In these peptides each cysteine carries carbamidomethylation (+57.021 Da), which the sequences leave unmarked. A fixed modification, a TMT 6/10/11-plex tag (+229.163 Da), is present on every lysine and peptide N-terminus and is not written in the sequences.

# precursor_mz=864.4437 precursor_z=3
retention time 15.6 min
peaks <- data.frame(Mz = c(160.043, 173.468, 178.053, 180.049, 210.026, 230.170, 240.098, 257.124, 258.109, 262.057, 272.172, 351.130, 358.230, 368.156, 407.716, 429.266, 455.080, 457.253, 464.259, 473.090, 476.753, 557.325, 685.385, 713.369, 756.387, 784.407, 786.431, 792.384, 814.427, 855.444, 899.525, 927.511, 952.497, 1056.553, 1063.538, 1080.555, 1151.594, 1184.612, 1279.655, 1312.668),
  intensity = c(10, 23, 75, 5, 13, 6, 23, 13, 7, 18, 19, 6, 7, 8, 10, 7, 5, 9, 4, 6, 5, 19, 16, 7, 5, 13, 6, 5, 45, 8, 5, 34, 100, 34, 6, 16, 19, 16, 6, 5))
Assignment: QAQQELQ[Deamidated]QQQAQPAAQQGQPR - 95%
Chemical formula: C104[13C]4H176N35[15N]O38
Error: +1.6 ppm
Share of listed intensity explained: 69%
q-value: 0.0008
From protein: ATP-dependent RNA helicase DHH1 (CTHT_0018310, G0S2S5)
Location: 468-488
Species: Chaetomium thermophilum
Measured neutral mass: 2590.309 Da
Order not shown by the fragments: G18-Q19, P20-R21
Fragment assignments: 272.172 y2; 457.253 y4; 713.369 y6; 784.407 y7; 855.444 y8; 952.497 y9; 476.753 y9++; 1080.555 y10; 1151.594 y11; 1279.655 y12; 358.230 b1; 429.266 b2; 557.325 b3; 685.385 b4; 814.427 b5; 927.511 b6; 1056.553 b7; 1184.612 b8; 1312.668 b9; 1063.538 y10-NH3; 786.431 a5; 240.098 int. QE-H2O; 257.124 int. QQ; 258.109 int. QE; 230.170 intact tag

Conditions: The sample was sourced from Thermochaetoides thermophila. Digestion enzyme: trypsin. Tandem mass spectra were obtained on Q Exactive Plus by means of HCD fragmentation.